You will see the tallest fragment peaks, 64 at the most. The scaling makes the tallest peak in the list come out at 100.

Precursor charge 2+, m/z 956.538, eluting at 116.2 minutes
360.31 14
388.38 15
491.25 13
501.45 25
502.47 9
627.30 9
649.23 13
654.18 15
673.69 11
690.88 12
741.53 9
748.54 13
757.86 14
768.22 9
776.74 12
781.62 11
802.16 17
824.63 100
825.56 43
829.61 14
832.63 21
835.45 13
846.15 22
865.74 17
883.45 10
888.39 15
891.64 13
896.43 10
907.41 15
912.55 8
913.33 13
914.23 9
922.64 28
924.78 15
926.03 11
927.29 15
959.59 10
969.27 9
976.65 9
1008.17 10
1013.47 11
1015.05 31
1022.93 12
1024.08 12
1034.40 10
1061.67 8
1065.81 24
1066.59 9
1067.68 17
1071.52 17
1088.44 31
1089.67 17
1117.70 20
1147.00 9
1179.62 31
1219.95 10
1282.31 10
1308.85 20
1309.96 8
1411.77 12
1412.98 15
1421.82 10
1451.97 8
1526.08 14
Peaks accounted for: 388.38 (y3 +LQK), 501.45 (y4 +L), 824.63 (y7 +PLL), 1065.81 (y9 +QL), 1179.62 (y10 +N), 1308.85 (y11 +E), 1421.82 (y12 +L), 360.31 (b3 +DML), 491.25 (b4 +M), 1088.44 (b9), 1411.77 (b12 +PLL), 1071.52 (b9-NH3), 502.47 (y4 isotope), 825.56 (y7 isotope), 1309.96 (y11 isotope)
Best match: DMLMLENQLPLLLLQK, probability 99%
Modified residues: none
Elemental formula: C86H150N20O24S2
Matched intensity: 37%
Cleavages seen: 8 of 15
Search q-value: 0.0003
Observed mass: 1911.061 Da
Order not shown by the fragments: D1-L3, Q8-L9, P10-L12, L14-K16

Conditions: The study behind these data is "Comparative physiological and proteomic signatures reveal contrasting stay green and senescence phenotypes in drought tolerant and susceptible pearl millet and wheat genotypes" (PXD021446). Organisms in this study: Triticum aestivum and [Pennisetum] glaucum subsp. monodii. Experimental condition: extract: total protein, SDS-PAGE pre-fractionated, in-gel tryptic digest. Proteolytic enzyme: trypsin. The mass spectrometer used was LTQ Orbitrap Elite, with CID as the fragmentation method. Low-resolution MS/MS; allow 0.5 m/z on fragment masses.